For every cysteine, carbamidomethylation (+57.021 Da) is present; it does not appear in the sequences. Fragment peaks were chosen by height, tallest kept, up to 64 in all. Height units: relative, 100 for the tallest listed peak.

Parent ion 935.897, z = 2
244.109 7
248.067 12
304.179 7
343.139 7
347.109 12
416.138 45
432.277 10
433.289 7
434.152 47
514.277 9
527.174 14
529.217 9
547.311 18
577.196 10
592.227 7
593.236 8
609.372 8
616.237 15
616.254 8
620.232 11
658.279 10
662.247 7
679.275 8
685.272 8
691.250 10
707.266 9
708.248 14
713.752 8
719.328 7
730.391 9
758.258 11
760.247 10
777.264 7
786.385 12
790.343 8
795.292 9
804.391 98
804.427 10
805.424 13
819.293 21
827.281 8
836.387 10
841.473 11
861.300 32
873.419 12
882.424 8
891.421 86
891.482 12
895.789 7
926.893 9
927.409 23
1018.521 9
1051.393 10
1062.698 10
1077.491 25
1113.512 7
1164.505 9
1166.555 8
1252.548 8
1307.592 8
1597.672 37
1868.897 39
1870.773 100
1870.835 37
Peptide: WSCWSSWSPCDATLK (99%)
Mods: only the fixed ones
Molecular formula: C83H115N21O25S2
Cleavages seen: 9 of 14
Order not shown by the fragments: W1-S2, P9-C10, A12-K15
Assignments:
| m/z | ion |
|---|---|
| 416.138 | b3-H2O |
| 432.277 | y4 |
| 434.152 | b3 |
| 547.311 | y5 |
| 620.232 | b4 |
| 707.266 | b5 |
| 719.328 | y12(2+) |
| 786.385 | y7-H2O |
| 790.343 | y13-H2O(2+) |
| 804.391 | y7 |
| 873.419 | y8-H2O |
| 891.421 | y8 |
| 926.893 | p-H2O(2+) |
| 1077.491 | y9 |
| 1597.672 | y13 |

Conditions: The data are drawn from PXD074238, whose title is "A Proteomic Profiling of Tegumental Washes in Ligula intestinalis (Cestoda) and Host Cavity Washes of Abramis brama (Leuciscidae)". Sample details: extract: PBS wash with protease inhibitors. The peptides result from digestion with trypsin. Spectrometer: timsTOF Pro.